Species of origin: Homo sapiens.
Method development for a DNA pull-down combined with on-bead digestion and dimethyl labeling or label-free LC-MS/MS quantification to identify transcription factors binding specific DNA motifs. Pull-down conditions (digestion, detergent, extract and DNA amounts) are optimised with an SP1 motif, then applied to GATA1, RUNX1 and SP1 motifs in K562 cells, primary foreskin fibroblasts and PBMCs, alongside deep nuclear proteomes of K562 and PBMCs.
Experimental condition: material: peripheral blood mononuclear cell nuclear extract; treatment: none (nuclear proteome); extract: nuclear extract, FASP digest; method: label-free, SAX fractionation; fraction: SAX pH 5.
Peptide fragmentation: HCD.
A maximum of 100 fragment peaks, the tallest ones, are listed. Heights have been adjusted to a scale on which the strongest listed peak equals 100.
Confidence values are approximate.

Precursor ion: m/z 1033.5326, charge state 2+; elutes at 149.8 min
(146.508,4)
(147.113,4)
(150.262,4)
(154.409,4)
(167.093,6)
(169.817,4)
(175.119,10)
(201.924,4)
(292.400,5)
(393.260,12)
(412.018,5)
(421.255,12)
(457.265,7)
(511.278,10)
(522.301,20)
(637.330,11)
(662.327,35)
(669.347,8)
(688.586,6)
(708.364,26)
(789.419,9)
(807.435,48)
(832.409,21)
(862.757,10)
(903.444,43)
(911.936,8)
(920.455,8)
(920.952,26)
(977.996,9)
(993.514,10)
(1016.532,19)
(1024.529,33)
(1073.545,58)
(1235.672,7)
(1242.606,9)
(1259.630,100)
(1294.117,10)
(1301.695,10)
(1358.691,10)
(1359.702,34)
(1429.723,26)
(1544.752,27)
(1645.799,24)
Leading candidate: LLGHTDAVWGLAYSAAHQR (confidence 0.99)
Mods: none
Mass error: +0.6 ppm
Precursor neutral mass: 2065.051 Da
Order not fixed by the main ion series: G3-H4, S14-A15, A16-Q18
Labelled peaks: y1 = 175.119, y4 = 511.278, y6 = 669.347, y7 = 832.409, y8 = 903.444, y9 = 1016.532, y10 = 1073.545, y11 = 1259.630, y12 = 1358.691, y13 = 1429.723, y14 = 1544.752, y15 = 1645.799, y17^2+ = 920.455, b4 = 421.255, b5 = 522.301, b6 = 637.330, b7 = 708.364, b8 = 807.435, b9 = 993.514, y11-17 = 1242.606, y17-17^2+ = 911.936, b8-18 = 789.419, a4 = 393.260, prec-18^2+ = 1024.529